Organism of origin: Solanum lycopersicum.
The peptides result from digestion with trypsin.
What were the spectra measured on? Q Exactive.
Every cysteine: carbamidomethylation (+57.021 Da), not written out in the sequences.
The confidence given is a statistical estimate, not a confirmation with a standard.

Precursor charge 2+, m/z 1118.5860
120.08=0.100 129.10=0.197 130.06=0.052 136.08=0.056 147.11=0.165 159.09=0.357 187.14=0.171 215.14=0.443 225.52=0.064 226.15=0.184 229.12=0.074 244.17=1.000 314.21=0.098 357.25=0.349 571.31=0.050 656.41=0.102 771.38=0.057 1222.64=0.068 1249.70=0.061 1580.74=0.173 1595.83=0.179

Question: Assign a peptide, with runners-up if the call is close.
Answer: TLVEQAETDKNGFFWILPK (almost certain)

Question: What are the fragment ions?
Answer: imm F 120.08, y1-H2O 129.10, y1 147.11, imm W 159.09, a2 187.14, b2 215.14, y2-H2O 226.15, internal VE 229.12, y2 244.17, b3 314.21, y3 357.25, b5 571.31, y5 656.41, b7 771.38, y10 1249.70, b14 1580.74